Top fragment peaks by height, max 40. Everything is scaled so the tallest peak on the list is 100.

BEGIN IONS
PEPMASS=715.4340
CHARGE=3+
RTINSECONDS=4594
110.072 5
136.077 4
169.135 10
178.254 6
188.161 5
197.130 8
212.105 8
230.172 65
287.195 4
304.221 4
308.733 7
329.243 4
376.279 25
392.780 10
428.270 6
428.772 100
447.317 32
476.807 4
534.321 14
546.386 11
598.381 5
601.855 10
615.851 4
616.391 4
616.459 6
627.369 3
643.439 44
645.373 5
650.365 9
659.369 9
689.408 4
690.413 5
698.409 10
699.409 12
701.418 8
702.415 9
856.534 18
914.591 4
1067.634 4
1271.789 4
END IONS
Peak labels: 136.077 = imm Y, 169.135 = internal PV-CO, 197.130 = internal PV, 212.105 = internal PN, 230.172 = intact tag, 287.195 = b_1, 376.279 = y_1, 428.772 = b_4++, 447.317 = y_2, 534.321 = b_6++, 546.386 = y_3, 615.851 = b_7++, 616.459 = a_2, 643.439 = y_4, 650.365 = b_8-H2O++, 659.369 = b_8++, 856.534 = b_4, 914.591 = y_7, 1067.634 = b_6
ID: [TMT6plex]-GK[TMT6plex]PDPNYSLAPVAK[TMT6plex]
Chance of being right: 0.99
Other possibilities: none found
Modifications: a TMT 6/10/11-plex tag on the N-terminus, a TMT 6/10/11-plex tag on K2 and a TMT 6/10/11-plex tag on K14 | Theoretical neutral mass: 2143.2610 Da | Error: +8.9 ppm | Share of listed intensity explained: 74% | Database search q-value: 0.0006 | Organism: Desulfitobacterium hafniense | Stretches of unproven order: K2-D4, P5-N6, L9-A10

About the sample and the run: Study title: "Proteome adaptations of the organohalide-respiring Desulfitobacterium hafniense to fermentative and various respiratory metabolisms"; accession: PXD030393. The sample material stems from Desulfitobacterium hafniense DCB-2. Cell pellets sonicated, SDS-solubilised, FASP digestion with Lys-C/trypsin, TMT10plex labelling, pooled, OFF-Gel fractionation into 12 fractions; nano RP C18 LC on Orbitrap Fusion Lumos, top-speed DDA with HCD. Proteolytic enzyme: trypsin. For these measurements the instrument was Orbitrap Fusion Lumos and fragmentation was done by HCD.